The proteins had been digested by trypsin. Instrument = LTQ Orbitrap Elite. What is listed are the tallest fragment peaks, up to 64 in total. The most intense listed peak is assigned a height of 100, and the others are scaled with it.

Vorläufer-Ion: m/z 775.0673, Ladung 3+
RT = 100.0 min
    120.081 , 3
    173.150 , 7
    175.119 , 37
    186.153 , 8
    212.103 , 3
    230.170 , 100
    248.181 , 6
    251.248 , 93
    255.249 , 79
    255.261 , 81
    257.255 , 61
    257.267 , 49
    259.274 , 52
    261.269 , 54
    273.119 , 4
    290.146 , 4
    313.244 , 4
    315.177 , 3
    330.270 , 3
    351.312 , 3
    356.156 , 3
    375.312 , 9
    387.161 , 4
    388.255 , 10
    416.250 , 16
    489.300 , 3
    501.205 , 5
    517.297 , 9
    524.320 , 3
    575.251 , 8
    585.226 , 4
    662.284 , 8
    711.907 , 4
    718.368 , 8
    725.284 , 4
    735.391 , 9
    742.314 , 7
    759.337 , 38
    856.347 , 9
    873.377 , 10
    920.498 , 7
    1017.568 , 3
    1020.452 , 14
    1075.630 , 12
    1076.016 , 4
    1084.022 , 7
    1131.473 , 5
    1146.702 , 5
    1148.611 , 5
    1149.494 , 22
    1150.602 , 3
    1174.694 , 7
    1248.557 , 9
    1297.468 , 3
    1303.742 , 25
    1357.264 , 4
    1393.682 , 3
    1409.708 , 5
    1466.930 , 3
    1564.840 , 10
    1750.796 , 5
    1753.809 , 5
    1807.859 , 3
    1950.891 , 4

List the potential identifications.
[TMT6plex]-WTSNK[TMT6plex]VEFNPSGNNDR - very high, 99%

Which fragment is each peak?
120.08 immonium F, 175.12 y1, 230.17 cleaved tag, 273.12 y2-NH3, 290.15 y2, 356.16 NPSG internal, 387.16 y3-NH3, 388.26 a1, 416.25 b1, 489.30 a2, 501.21 y4-NH3, 517.30 b2, 575.25 y5, 585.23 PSGNND internal, 662.28 y6, 718.37 b4, 742.31 y7-NH3, 759.34 y7, 856.35 y8-NH3, 873.38 y8, 1020.45 y9, 1075.63 b5, 1131.47 y10-H2O, 1146.70 a6, 1149.49 y10, 1174.69 b6, 1248.56 y11, 1303.74 b7, 1564.84 b9

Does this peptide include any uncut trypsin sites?
1 altogether: after K5.

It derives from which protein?
Neuronal cell adhesion molecule (MGAL_10B040741, A0A8B6CBW5), residues 47 to 62.